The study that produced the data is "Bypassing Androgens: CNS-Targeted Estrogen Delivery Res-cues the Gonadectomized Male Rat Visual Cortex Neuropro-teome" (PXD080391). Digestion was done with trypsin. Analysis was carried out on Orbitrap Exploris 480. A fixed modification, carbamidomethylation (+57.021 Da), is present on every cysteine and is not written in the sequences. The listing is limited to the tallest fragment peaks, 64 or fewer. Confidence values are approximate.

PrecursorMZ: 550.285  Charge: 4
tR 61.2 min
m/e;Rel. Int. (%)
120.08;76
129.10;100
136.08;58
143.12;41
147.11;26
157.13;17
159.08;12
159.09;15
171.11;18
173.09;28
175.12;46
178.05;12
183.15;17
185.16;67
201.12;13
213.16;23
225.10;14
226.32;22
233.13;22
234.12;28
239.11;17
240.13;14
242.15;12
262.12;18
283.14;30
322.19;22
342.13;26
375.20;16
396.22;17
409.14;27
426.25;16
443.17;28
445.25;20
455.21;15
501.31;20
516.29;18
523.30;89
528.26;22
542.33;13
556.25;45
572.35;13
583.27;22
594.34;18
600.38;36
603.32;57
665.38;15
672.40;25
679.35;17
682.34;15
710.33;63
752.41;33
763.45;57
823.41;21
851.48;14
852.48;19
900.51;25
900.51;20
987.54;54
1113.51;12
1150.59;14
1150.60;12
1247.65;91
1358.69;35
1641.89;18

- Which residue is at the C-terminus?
  R (arginine).

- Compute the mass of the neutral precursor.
  2197.111 Da, found by subtracting 1.00728 from the m/z and multiplying the difference by 4.

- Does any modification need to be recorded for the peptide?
  Yes, the peptide bears oxidation on M4.

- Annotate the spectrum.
  y1 +R = 175.12, y4 +LNV = 501.31, y5 +V = 600.38, y6 +Y = 763.45, y7 +H = 900.51, y8 +S = 987.54, y9 +Y = 1150.60, y10 +P = 1247.65, b2 +TH = 239.11, b4 +GM[Oxidation] = 443.17, b5 +L = 556.25, b7 +PG = 710.33, b8 +L = 823.41, y11-NH3 = 1358.69, y11-H2O++ = 679.35, a5 = 528.26, a7 = 682.34, int(PGLQ) = 396.22, immonium Y = 136.08

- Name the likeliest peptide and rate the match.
    THGM[Oxidation]LPGLQPYSHYVLNVR | firm
Looks chimeric with: VLPDELQVSAAPPGPR [z=3] - b2 = 213.16, y4 = 426.25, y5 = 523.30, y6 = 594.34, y7 = 665.38, y8 = 752.41, y9 = 851.48